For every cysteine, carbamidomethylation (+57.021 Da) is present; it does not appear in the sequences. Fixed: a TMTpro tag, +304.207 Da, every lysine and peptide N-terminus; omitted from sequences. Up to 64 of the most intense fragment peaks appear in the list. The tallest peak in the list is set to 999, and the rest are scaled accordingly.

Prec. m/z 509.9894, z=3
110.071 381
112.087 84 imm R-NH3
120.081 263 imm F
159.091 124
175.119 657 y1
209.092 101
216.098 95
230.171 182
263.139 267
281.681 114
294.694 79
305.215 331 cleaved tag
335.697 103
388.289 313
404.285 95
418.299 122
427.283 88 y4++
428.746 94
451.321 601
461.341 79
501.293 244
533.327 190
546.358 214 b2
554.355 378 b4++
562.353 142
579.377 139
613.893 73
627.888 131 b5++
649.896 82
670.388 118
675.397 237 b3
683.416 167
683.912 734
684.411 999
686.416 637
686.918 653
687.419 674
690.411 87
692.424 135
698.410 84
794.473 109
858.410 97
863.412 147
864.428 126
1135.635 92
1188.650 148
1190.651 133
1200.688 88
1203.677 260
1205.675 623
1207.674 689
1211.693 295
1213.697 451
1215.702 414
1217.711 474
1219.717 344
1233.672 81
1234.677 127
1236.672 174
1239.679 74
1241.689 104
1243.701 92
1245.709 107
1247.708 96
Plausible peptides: {"QLEKFVR": "90%"}
PTMs: only the fixed ones; Calculated monoisotopic mass: 1526.9430 Da; Precursor error: +2.2 ppm; Explained intensity: 15%; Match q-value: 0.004; Protein match: Delta(24)-sterol reductase (DHCR24, Q15392); Protein's organism: Homo sapiens; Precursor neutral mass: 1526.946 Da; Residues whose order the peaks leave open: Q1-L2

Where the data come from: Sample: Homo sapiens. Experimental condition: material: cells. Digestion: trypsin. Frag. method: HCD.